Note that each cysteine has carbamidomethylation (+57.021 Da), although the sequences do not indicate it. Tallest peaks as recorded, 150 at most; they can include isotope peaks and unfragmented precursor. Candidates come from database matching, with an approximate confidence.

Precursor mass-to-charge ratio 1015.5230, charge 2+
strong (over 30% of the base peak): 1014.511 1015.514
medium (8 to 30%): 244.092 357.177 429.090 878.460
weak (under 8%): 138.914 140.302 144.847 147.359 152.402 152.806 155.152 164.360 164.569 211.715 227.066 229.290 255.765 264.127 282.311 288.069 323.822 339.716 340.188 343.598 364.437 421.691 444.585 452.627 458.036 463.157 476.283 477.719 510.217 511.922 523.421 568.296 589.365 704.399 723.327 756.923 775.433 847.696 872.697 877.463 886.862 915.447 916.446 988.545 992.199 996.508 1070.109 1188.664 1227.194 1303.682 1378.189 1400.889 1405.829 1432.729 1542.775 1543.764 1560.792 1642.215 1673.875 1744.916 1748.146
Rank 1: N(deam)QLLQEDSLNVADLTSLR
Probability: 0.65
Alternative assignments: NQ(deam)LLQEDSLNVADLTSLR [0.35]
Protein: Proteasome activator complex subunit 2 (PSME2, Q9UL46)
Position in protein: 44-61
Annotation under the best match:
476.28	y4
589.37	y5
704.40	y6
775.43	y7
988.55	y9
1188.66	y11
1303.68	y12
1432.73	y13
1560.79	y14
1673.88	y15
244.09	b2
357.18	b3
1542.78	y14-H2O
227.07	b2-NH3

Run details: The sample was sourced from Homo sapiens. The sample: clinical group: histologically normal; time: adult; material: heart; extract: basic reversed-phase peptide fractionation; method: basic reversed-phase fractionation, LTQ Orbitrap Elite; fraction: 08. The experiment used HCD for fragmentation.